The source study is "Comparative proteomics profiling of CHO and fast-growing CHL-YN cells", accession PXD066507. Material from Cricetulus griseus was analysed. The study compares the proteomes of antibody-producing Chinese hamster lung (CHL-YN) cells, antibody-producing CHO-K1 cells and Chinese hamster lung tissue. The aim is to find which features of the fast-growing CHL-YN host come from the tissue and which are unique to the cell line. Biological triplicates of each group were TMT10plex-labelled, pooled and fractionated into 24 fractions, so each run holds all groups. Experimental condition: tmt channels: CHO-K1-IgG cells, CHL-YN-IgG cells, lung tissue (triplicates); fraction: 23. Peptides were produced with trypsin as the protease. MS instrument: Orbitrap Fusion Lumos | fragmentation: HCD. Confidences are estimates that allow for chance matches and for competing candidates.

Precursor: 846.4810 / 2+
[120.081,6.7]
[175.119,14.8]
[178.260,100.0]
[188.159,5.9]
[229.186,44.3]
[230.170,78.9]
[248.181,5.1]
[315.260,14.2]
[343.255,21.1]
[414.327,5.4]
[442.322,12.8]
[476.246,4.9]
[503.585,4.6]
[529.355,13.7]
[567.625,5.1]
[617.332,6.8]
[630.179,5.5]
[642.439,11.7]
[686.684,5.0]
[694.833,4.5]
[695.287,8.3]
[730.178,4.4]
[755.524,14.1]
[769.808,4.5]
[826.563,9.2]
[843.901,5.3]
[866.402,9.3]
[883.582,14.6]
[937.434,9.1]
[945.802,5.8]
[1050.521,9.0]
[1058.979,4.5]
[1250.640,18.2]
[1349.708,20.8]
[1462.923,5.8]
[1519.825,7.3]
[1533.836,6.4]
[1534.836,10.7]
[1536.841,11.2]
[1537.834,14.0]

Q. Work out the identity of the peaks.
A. Imm-F (120.081) | y1 (175.119) | tag ion (230.170) | a1 (315.260) | b1 (343.255) | a2 (414.327) | b2 (442.322) | y4 (476.246) | b3 (529.355) | b4 (642.439) | b5 (755.524) | b6 (826.563) | y8 (866.402) | b7 (883.582) | y9 (937.434) | y10 (1050.521) | y12 (1250.640) | y13 (1349.708)

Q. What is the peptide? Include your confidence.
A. (tmt)-IVSLLAGFGETAER
How sure: confident